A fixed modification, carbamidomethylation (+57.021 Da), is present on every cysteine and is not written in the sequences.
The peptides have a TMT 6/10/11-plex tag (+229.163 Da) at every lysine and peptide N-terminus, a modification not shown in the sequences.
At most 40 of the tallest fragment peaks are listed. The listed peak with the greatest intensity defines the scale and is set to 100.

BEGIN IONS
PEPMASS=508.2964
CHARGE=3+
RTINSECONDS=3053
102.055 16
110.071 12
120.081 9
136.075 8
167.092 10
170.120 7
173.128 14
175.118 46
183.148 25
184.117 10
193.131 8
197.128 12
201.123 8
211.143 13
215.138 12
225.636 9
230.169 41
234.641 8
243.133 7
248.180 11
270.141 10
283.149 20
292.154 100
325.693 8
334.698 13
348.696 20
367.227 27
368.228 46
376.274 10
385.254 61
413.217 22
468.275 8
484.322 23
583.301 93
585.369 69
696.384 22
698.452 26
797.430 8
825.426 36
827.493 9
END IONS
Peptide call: HTDLEITVPIR, very strong
Modifications: only the fixed ones | Formula: C65[13C]4H116N17[15N]O20 | Matched intensity: 91% | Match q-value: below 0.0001 | Species: Mus musculus | Measured neutral mass: 1521.867 Da
Marked peaks:
292.154 → b(3)++
583.301 → b(3)
585.369 → y(5)
385.254 → y(3)
368.228 → y(3)-NH3
175.118 → y(1)
230.169 → cleaved tag
825.426 → b(5)
367.227 → b(1)
698.452 → y(6)
183.148 → int. PI-CO
484.322 → y(4)
696.384 → b(4)
413.217 → b(5)++
283.149 → b(3)-H2O++
348.696 → b(4)++
102.055 → imm E
173.128 → int. TV-CO
211.143 → int. PI
110.071 → imm H
197.128 → int. VP
215.138 → int. IT
184.117 → b(1)++
225.636 → b(2)-H2O++
827.493 → y(7)
797.430 → a(5)
193.131 → y(3)++
234.641 → b(2)++
201.123 → int. TV
468.275 → b(2)
243.133 → int. LE

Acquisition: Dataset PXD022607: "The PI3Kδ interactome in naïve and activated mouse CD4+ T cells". The sample comes from Mus musculus. Protein cleavage by trypsin. Spectra were recorded on Q Exactive Plus using HCD fragmentation.